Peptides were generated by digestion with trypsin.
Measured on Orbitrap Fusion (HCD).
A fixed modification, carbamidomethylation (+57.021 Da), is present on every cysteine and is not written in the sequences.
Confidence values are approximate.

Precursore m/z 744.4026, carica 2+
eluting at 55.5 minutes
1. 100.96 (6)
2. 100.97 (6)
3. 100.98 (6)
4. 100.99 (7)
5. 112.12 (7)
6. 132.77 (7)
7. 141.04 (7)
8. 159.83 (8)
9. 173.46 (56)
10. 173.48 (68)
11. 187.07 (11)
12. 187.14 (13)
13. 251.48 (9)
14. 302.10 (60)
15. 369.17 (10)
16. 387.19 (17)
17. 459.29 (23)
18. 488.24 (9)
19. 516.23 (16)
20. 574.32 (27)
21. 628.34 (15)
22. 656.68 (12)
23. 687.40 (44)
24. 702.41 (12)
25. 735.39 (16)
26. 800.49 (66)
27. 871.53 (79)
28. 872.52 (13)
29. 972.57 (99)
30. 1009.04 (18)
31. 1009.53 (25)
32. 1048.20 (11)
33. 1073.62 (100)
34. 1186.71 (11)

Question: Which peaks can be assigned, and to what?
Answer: 459.29 -> y5 | 574.32 -> y6 +D | 687.40 -> y7 +L | 800.49 -> y8 +L | 871.53 -> y9 +A | 972.57 -> y10 +T | 1073.62 -> y11 +T | 1186.71 -> y12 +L | 187.07 -> b2 +GE | 302.10 -> b3 +D | 516.23 -> b5 +LT | 488.24 -> a5 | 735.39 -> prec-H2O^2

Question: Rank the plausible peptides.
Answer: {"GEDLTTALLDAGLAK": "99%"}

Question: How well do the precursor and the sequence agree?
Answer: The calculated value is m/z 744.4012, and the resulting error is +1.9 ppm.

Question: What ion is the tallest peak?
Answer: It is y11 at m/z 1073.62: the last 11 residues (TTALLDAGLAK), charge 1+.